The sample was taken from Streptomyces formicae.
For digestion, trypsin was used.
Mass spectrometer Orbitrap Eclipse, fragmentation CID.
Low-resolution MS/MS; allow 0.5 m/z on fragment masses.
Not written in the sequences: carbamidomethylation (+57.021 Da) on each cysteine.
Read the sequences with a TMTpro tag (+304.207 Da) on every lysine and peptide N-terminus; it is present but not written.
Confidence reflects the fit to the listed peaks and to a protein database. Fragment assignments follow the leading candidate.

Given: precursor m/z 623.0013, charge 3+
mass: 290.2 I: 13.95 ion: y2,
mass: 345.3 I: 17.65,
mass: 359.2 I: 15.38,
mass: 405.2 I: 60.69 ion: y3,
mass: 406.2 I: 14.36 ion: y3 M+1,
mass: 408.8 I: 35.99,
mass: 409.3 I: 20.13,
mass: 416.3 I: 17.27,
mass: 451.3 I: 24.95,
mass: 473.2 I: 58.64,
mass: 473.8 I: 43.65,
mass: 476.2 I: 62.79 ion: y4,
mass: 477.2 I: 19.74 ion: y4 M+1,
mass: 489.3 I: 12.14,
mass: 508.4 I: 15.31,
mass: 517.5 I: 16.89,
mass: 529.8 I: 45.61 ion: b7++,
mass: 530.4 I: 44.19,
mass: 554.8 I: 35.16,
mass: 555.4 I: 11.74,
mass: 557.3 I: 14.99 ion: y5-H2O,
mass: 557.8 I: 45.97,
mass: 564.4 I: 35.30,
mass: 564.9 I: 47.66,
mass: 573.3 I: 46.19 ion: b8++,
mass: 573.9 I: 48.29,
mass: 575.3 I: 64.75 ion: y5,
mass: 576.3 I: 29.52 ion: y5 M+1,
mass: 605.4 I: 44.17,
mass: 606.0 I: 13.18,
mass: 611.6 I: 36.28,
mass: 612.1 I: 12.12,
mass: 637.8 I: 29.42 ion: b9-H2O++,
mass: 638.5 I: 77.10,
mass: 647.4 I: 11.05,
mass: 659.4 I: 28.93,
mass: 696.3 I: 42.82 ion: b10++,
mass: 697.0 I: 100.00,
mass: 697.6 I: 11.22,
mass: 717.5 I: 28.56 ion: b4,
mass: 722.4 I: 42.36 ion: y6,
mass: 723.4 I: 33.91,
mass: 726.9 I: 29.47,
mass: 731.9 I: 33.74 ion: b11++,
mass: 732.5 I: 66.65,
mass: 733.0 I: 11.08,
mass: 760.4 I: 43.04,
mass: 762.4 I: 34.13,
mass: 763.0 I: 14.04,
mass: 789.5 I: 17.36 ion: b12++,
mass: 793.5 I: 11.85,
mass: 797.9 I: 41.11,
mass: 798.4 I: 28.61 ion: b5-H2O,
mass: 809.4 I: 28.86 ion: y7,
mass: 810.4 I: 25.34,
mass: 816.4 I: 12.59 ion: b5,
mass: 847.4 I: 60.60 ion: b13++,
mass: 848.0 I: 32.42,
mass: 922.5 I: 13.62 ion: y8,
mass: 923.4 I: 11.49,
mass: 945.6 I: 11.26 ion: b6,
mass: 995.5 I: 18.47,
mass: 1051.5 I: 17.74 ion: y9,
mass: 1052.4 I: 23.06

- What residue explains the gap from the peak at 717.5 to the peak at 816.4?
  The two peaks differ by 98.9; this matches valine (V), residue mass 99.1.

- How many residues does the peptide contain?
  The peptide is 14 residues long.

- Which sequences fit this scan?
  GLNQVELSFVADDR
Estimated confidence: 99%

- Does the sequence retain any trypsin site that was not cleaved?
  Zero.